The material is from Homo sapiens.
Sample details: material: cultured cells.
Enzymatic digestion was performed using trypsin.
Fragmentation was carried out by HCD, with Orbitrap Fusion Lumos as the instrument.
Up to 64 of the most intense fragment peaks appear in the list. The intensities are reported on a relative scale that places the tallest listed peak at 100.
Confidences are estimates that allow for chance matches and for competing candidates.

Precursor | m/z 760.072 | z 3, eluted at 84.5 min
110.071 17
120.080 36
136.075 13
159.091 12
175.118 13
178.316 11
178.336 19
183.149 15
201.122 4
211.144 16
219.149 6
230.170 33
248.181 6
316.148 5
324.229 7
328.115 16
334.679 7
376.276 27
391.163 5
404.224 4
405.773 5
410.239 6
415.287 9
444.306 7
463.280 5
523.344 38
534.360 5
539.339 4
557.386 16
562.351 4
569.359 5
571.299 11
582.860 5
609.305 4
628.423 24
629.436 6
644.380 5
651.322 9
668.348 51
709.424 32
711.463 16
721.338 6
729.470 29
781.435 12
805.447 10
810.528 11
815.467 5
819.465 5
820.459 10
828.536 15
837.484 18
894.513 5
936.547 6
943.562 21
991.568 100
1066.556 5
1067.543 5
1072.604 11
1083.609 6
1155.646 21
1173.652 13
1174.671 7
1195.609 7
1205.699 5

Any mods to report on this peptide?
Yes, this peptide has a TMT 6/10/11-plex tag on K2 and a TMT 6/10/11-plex tag on K14.

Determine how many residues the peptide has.
Peptide length = 14 residues.

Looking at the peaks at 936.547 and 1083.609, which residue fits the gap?
Subtraction gives 147.062, which matches the residue mass of phenylalanine (F) (147.068).

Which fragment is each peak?
523.344: y2+; 120.080: immonium F; 230.170: tag ion; 709.424: y3+; 376.276: y1+; 837.484: y4+; 159.091: immonium W; 820.459: y4-NH3+; 805.447: b5+; 415.287: b2+; 1195.609: b8+; 1083.609: y6+; 936.547: y5+; 1066.556: b7+; 391.163: internal FQD; 534.360: a3+; 562.351: b3+

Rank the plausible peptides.
GK[TMT6plex]FQDNFEFVQWFK[TMT6plex]
Probability correct: 99%

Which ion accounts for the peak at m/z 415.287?
Ion b2+ is the peak at m/z 415.287: the first 2 residues (GK), charge 1+.

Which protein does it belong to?
Microtubule-associated protein RP/EB family member 1 (MAPRE1, Q15691), residues 99 to 112.